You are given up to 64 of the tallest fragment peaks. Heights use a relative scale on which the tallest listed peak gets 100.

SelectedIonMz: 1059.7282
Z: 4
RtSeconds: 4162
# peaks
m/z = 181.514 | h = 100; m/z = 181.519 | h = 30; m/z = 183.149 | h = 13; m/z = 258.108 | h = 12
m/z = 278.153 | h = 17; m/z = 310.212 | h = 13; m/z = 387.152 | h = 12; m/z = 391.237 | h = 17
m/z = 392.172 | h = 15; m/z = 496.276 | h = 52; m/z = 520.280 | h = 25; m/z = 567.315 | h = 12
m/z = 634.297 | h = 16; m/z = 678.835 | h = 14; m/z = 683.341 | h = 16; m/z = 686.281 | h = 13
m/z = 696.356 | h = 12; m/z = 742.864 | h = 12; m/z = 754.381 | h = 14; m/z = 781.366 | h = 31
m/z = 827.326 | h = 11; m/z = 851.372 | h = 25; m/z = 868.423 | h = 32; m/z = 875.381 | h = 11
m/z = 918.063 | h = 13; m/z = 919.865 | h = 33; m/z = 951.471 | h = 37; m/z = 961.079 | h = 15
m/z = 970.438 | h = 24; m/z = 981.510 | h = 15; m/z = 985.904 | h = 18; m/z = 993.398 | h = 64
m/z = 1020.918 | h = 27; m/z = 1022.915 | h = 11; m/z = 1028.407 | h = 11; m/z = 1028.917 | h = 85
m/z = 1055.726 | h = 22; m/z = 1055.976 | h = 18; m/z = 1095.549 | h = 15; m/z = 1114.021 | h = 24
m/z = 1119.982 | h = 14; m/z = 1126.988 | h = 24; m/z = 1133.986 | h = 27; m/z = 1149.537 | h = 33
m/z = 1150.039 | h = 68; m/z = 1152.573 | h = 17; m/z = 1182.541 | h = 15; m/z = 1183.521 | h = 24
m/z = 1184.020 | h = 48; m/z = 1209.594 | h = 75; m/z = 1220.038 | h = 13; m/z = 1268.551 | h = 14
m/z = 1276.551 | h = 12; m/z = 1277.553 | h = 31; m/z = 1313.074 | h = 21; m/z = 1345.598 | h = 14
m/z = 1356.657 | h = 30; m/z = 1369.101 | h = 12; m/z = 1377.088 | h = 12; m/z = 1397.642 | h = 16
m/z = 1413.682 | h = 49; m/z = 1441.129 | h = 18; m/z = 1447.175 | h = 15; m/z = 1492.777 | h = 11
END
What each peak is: internal ADA 258.11 | y2+ 278.15 | internal PIV 310.21 | internal ADAE 387.15 | y3+ 391.24 | internal PIVAD 496.28 | y4+ 520.28 | internal PIVADA 567.32 | y12++ 678.84 | y5+ 683.34 | b17+++ 686.28 | y14++ 742.86 | y6+ 754.38 | b22+++ 851.37 | y7+ 868.42 | b24+++ 918.06 | b15++ 919.87 | y8+ 981.51 | b16++ 993.40 | b17++ 1028.92 | y9+ 1095.55 | b19++ 1133.99 | y10+ 1152.57 | b20++ 1183.52 | b20++ 13C 1184.02 | y11+ 1209.59 | b22++ 1276.55 | y12+ 1356.66 | y13+ 1413.68
Proposed peptides: {"MDQM[Oxidation]QHSEGRGDTYWFAPIVADAEAGFGGNLNAYELMK": 0.50, "M[Oxidation]DQMQHSEGRGDTYWFAPIVADAEAGFGGNLNAYELMK": 0.45}

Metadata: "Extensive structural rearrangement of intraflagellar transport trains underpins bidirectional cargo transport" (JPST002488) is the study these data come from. Taxonomy: Chlamydomonas reinhardtii. Sample conditions: strain: CC-4422 (dhc1b-3, mt+); genotype: dhc1b-3 temperature-sensitive dynein-2 heavy chain mutant; material: cilia; treatment: 34 °C for 10 hours, in situ DSSO cross-linking; medium: Tris-acetate-phosphate (TAP); extract: DSSO cross-linked peptides, size exclusion chromatography fraction; fraction: SEC B2. The digest was prepared with trypsin. For these measurements the instrument was Orbitrap Eclipse.